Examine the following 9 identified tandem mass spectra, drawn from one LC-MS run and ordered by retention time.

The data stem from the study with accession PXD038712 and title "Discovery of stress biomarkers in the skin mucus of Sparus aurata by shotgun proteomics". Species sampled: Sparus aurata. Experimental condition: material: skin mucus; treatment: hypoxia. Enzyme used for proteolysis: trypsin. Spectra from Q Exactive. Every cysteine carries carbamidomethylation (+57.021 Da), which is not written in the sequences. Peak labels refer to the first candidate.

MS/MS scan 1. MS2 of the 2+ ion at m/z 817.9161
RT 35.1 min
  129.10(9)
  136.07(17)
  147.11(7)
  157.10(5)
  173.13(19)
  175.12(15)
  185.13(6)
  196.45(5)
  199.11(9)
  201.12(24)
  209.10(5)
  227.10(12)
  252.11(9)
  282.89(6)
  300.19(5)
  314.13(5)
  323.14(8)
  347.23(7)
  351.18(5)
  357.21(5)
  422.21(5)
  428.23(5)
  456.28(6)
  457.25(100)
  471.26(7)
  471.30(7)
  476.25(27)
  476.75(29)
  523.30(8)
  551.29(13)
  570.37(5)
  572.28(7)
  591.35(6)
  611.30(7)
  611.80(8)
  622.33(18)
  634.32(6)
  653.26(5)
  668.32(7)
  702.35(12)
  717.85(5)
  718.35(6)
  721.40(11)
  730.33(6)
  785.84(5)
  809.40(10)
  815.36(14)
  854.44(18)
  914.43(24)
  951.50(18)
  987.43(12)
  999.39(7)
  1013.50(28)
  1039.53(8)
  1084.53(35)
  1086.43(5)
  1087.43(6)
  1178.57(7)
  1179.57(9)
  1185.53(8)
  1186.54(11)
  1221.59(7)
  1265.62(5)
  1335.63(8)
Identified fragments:
- 175.12: y1 +R
- 457.25: y4 +PNA
- 572.28: y5 +D
- 815.36: y7 +NE
- 914.43: y8 +V
- 1013.50: y9 +V
- 1084.53: y10 +A
- 1221.59: y11 +H
- 611.30: y11^2
- 1335.63: y12 +N
- 668.32: y12^2
- 717.85: y13^2 +V
- 201.12: b2 +SI
- 300.19: b3 +V
- 551.29: b5 +NH
- 622.33: b6 +A
- 721.40: b7 +V
- 1178.57: b11
- 173.13: a2
- 523.30: a5
- 809.40: parent-NH3^2
- 209.10: internal-HA
- 252.11: internal-NH
- 323.14: internal-NHA
- 351.18: internal-VNH
- 422.21: internal-VNHA
- 611.80: y11^2 13C
- 718.35: y13^2 13C
- 1179.57: b11 13C
Peptide call: SIVNHAVVNEDPNAR
Est. probability: 0.99
Protein match: Kinesin family member 13B (KIF13B, A0A671XLT9) | Location: 357-371

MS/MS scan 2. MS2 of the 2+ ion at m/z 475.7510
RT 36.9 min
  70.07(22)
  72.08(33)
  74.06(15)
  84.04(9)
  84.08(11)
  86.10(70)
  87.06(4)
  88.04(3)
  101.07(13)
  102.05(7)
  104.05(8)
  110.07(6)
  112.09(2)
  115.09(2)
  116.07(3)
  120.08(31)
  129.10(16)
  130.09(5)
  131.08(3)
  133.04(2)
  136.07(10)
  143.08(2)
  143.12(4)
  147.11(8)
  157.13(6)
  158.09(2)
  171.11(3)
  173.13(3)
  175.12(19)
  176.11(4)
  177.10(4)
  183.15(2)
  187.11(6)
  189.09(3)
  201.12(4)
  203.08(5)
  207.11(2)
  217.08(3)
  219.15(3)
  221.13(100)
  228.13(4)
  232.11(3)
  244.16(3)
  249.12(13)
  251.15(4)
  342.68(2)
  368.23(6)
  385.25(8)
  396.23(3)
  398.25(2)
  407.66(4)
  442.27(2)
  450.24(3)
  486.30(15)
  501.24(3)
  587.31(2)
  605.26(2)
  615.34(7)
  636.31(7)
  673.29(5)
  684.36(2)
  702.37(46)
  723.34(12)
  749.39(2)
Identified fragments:
- 175.12: y1 +R
- 385.25: y3 +PI
- 486.30: y4 +T
- 615.34: y5 +E
- 702.37: y6 +S
- 249.12: b2 +TF
- 158.09: y1-NH3
- 368.23: y3-NH3
- 684.36: y6-H2O
- 342.68: y6-H2O^2
- 74.06: a1
- 221.13: a2
- 189.09: internal-SE-CO
- 217.08: internal-SE
- 70.07: imm(P)
- 84.04: imm(E-H2O)
- 86.10: imm(L/I)
- 102.05: imm(E)
- 112.09: imm(R-NH3)
- 120.08: imm(F)
Peptide call: TFSETPIR
Est. probability: 0.99

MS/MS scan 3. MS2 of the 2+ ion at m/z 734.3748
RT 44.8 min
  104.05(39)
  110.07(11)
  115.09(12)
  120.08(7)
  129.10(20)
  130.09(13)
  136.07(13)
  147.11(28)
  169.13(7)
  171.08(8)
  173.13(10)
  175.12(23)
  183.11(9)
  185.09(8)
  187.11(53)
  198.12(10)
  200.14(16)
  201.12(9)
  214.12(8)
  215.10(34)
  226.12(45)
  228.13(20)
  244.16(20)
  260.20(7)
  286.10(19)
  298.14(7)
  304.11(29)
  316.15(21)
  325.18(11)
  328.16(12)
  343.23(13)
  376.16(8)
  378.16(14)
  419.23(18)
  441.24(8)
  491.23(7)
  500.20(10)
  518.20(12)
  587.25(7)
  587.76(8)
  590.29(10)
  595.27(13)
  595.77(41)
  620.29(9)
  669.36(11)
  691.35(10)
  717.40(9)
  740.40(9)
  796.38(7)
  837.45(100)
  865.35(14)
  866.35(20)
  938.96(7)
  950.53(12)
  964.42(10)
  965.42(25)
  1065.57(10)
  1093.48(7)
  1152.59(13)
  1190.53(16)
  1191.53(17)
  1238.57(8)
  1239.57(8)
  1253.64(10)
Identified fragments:
- 147.11: y1 +K
- 260.20: y2 +L
- 669.36: y6
- 740.40: y7 +A
- 837.45: y8 +P
- 419.23: y8^2
- 950.53: y9 +L
- 1065.57: y10 +D
- 1152.59: y11 +S
- 1253.64: y12 +T
- 215.10: b2 +DV
- 316.15: b3 +T
- 518.20: b5 +SD
- 129.10: y1-H2O
- 130.09: y1-NH3
- 298.14: b3-H2O
- 500.20: b5-H2O
- 1190.53: b12-H2O
- 1191.53: b12-NH3
- 595.77: b12-H2O^2
- 187.11: a2
- 173.13: internal-VT-CO
- 183.11: internal-VT-H2O
- 201.12: internal-VT
- 226.12: internal-PAG
- 286.10: internal-TSD-H2O
- 304.11: internal-TSD
- 491.23: internal-PAGHQ
- 110.07: imm(H)
Peptide call: DVTSDLPAGHQSLK
Est. probability: 0.99
Protein match: Uncharacterized LOC115581327 (LOC115581327, A0A671UD28) | Location: 229-242

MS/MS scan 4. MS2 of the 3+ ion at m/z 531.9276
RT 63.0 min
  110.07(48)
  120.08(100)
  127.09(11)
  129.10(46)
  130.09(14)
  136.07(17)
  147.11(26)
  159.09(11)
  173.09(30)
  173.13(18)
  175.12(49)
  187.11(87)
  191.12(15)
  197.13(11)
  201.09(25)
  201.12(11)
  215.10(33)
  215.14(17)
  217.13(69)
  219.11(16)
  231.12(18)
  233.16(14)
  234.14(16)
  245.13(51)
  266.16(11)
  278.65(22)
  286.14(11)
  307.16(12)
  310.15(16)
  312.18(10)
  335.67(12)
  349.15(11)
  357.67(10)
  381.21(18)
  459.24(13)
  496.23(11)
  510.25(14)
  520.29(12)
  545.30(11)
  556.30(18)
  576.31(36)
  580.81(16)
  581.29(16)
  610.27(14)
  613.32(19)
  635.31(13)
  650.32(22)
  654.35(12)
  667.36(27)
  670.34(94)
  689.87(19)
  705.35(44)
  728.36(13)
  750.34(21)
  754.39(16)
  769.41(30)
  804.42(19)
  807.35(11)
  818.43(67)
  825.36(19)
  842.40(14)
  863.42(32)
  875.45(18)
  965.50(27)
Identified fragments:
- 175.12: y1 +R
- 312.18: y2 +H
- 459.24: y3 +F
- 556.30: y4 +P
- 278.65: y4^2
- 613.32: y5 +G
- 307.16: y5^2
- 670.34: y6 +G
- 335.67: y6^2
- 769.41: y7 +V
- 173.09: b2 +AT
- 310.15: b3 +H
- 496.23: b4 +W
- 610.27: b5 +N
- 349.15: b6^2 +S
- 825.36: b7 +Q
- 807.35: b7-H2O
- 110.07: imm(H)
- 120.08: imm(F)
- 159.09: imm(W)
Peptide call: ATHWNSQVGGPFHR
Est. probability: 0.99
Protein match: Desmoplakin b (LOC115591463, A0A671W225) | Location: 930-943
Probably co-isolated: KHPEASVNFAEFSK, 3+, precursor 530.94. Ions: y1 147.11, y2 234.14, b2 266.16, y3 381.21, y4 510.25, y5 581.29, b6 650.32, y6 728.36, y7 842.40

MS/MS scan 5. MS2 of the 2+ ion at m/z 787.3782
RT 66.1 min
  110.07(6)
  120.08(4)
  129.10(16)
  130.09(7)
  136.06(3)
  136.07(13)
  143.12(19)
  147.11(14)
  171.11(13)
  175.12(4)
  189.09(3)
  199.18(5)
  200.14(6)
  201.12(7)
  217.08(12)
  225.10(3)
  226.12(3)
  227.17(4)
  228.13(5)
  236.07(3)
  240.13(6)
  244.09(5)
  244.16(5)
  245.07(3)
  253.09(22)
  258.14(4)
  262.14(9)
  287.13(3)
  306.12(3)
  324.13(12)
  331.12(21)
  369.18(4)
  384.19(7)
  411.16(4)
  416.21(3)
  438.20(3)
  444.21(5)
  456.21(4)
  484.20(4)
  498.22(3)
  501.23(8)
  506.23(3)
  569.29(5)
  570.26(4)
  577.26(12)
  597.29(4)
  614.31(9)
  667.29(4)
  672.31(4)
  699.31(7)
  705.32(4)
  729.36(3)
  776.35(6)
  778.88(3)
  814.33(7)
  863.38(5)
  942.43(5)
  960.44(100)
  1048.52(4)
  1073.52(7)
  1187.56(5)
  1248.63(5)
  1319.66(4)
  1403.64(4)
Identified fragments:
- 147.11: y1 +K
- 262.14: y2 +D
- 577.26: y4 +WE
- 705.32: y5 +Q
- 776.35: y6 +A
- 863.38: y7 +S
- 960.44: y8 +P
- 1073.52: y9 +I
- 1187.56: y10 +N
- 1403.64: y12 +SE
- 171.11: b2 +AV
- 258.14: b3 +S
- 501.23: b5 +EN
- 614.31: b6 +I
- 129.10: y1-H2O
- 130.09: y1-NH3
- 942.43: y8-H2O
- 240.13: b3-H2O
- 369.18: b4-H2O
- 484.20: b5-NH3
- 597.29: b6-NH3
- 143.12: a2
- 189.09: internal-SE-CO
- 200.14: internal-NI-CO
- 217.08: internal-SE
- 228.13: internal-NI
- 244.09: internal-EN
- 245.07: internal-ED
- 287.13: internal-SAQ
- 331.12: internal-SEN
- 384.19: internal-PSAQ
- 444.21: internal-SENI
- 570.26: internal-PSAQW
- 699.31: internal-PSAQWE
Peptide call: AVSENIPSAQWEDK
Est. probability: 0.99
Protein match: Trichohyalin-like (LOC115581325, A0A671U6P6) | Location: 589-602

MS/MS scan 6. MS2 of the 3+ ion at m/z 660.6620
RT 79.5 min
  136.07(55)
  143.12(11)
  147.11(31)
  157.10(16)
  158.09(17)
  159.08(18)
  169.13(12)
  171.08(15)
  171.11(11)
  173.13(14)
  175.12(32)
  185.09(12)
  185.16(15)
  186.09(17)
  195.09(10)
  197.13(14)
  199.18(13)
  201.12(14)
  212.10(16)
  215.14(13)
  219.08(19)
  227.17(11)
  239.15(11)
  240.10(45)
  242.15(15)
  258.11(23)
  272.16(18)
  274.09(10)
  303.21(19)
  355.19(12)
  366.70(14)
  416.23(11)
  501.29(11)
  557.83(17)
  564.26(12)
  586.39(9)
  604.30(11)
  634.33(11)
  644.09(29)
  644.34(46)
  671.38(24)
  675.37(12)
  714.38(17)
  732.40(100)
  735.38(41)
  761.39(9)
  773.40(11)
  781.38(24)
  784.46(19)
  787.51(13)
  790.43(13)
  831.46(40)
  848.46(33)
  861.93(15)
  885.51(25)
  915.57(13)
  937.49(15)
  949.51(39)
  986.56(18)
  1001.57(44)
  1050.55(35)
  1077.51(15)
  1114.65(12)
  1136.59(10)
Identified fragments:
- 147.11: y1 +K
- 303.21: y2 +R
- 675.37: y6
- 732.40: y7 +G
- 366.70: y7^2
- 831.46: y8 +V
- 416.23: y8^2
- 1001.57: y10 +GL
- 501.29: y10^2
- 1114.65: y11 +L
- 557.83: y11^2
- 761.39: y14^2 +DEY
- 861.93: y16^2 +SN
- 258.11: b2 +EQ
- 240.10: b2-H2O
- 136.07: imm(Y)
Peptide call: EQSNDEYLGLVGGTVDRK
Est. probability: 0.99
Protein match: ARF guanine nucleotide exchange factor 1 (ARFGEF1, A0A671YJR3) | Location: 1047-1064

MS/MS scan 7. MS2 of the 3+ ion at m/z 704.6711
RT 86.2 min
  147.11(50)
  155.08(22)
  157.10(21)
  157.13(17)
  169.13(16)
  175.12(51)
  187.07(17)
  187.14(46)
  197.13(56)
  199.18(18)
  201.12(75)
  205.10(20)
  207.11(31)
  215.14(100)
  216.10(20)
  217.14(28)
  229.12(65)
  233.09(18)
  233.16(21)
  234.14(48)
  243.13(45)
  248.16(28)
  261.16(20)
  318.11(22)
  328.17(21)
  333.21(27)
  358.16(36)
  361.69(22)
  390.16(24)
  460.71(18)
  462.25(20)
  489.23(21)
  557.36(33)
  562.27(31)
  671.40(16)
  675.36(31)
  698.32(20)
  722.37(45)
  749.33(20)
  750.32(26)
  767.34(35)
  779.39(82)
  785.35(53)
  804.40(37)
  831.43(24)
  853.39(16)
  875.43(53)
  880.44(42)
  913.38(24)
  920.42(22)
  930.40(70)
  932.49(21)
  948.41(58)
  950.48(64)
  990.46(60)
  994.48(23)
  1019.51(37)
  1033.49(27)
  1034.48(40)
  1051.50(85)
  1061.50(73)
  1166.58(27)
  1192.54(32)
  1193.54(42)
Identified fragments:
- 147.11: y1 +K
- 234.14: y2 +S
- 333.21: y3 +V
- 462.25: y4 +E
- 722.37: y6 +PY
- 361.69: y6^2
- 779.39: y7 +G
- 880.44: y8 +T
- 994.48: y9 +N
- 1051.50: y10 +G
- 698.32: b6
- 785.35: b7 +S
- 948.41: b8 +Y
- 1061.50: b9 +I
- 489.23: y9-NH3^2
- 1033.49: y10-H2O
- 1034.48: y10-NH3
- 767.34: b7-H2O
- 930.40: b8-H2O
- 920.42: a8
- 390.16: internal-PYE
Peptide call: QIHDGFSYIGNTGPYEVSK
Est. probability: 0.99
Protein match: Translin-associated protein X (TSNAX, A0A671VLK0) | Location: 216-234

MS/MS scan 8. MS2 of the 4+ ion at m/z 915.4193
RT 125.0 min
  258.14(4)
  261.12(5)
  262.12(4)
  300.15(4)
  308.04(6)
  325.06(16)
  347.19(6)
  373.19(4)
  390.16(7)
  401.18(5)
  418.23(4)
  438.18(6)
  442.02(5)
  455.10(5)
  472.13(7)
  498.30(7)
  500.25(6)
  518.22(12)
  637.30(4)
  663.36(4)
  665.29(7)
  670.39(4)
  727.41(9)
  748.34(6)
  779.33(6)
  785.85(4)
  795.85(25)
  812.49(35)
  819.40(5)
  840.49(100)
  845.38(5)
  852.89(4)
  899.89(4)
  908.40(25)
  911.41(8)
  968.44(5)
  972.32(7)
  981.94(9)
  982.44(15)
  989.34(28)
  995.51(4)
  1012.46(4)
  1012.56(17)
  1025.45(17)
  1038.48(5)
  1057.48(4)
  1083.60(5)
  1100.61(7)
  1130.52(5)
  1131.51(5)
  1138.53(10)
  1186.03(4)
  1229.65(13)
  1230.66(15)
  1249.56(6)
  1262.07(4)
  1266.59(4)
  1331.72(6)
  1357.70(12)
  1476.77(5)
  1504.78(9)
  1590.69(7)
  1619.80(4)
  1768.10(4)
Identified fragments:
- 347.19: y3 +AEK
- 418.23: y4 +A
- 748.34: y7 +NSE
- 911.41: y8 +Y
- 1025.45: y9 +N
- 1138.53: y10 +L
- 1266.59: y11 +Q
- 1590.69: b15
- 795.85: b15^2
- 908.40: b17^2 +PQ
- 981.94: b18^2 +F
- 1038.48: b19^2 +L
- 1131.51: b21^2 +EG
- 258.14: y2-H2O
- 1249.56: y11-NH3
- 899.89: b17-NH3^2
- 300.15: internal-LEG
- 373.19: internal-PQF
- 982.44: b18^2 13C
Peptide call: ACVENGAHHIDISGEPQFLEGMQLNYNSEAAEK
Est. probability: 0.90
Protein match: Saccharopine dehydrogenase-like oxidoreductase (SCCPDH, A0A671UW85) | Location: 115-147

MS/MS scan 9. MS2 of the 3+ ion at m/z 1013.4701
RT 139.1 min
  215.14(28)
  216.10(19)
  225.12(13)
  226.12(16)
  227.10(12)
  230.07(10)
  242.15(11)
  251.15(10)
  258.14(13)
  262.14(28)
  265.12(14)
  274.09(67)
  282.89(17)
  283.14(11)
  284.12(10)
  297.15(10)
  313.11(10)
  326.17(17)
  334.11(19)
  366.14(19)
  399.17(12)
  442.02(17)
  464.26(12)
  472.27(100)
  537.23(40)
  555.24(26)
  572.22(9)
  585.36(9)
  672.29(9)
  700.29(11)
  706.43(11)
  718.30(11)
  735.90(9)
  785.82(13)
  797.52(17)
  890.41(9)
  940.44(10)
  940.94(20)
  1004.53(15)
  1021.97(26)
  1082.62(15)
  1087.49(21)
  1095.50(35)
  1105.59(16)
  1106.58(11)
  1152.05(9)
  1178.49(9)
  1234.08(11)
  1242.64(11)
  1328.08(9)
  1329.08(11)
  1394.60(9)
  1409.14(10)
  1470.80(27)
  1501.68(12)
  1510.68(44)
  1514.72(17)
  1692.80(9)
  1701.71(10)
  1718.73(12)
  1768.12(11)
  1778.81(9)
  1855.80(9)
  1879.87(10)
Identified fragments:
- 262.14: y2 +DK
- 472.27: y4 +PI
- 585.36: y5 +L
- 1004.53: y9
- 1242.64: y11 +HT
- 1778.81: y16
- 1879.87: y17 +T
- 940.44: y17^2
- 1021.97: y18^2 +Y
- 1095.50: y19^2 +F
- 1152.05: y20^2 +I
- 225.12: b2-H2O
- 555.24: b5-H2O
- 718.30: b6-H2O
- 215.14: a2
- 326.17: internal-PID
- 940.94: y17^2 13C
Peptide call: ELDNTYIFYTSDNGYHTGQFSLPIDK
Est. probability: 0.90
Protein match: N-acetylglucosamine-6-sulfatase (gnsb, A0A671YUG8) | Location: 288-313